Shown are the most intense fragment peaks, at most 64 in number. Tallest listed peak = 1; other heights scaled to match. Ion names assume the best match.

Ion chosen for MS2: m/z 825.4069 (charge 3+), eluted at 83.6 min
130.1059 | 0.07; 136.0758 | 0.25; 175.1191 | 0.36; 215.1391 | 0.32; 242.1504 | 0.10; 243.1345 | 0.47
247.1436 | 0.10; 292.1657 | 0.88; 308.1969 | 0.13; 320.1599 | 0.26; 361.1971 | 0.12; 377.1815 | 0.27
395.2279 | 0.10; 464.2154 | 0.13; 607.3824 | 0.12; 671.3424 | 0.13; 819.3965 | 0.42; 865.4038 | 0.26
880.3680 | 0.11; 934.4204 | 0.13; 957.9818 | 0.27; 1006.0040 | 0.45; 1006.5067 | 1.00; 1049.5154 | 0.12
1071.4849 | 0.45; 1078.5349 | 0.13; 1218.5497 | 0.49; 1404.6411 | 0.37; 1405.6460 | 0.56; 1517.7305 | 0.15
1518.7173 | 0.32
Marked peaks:
136.0758  imm. Y
175.1191  y1
215.1391  int(EI-CO)
243.1345  int(EI)
292.1657  a2
308.1969  int(PPI)
320.1599  b2
377.1815  b3
395.2279  int(SPPI)
464.2154  b4
607.3824  int(PPISVL)
819.3965  y8
934.4204  y9
1006.0040  y18^2
1006.5067  y18^2 iso1
1049.5154  y19^2
1071.4849  y10
1078.5349  b19^2
1218.5497  y11
1404.6411  y12
1405.6460  y12 iso1
1517.7305  y13
Interpretation: (+57.02)-VYGSPPISVLWFHDGNEISSGR
Confidence: 70%
Precursor neutral mass: 2473.199 Da

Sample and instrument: Sample origin: Mus musculus. Recorded for this sample: material: soleus muscle fiber sarcoplasm, laser-microdissected; extract: tryptic digest. Proteins were digested with trypsin. The experiment used Q Exactive as its mass spectrometer.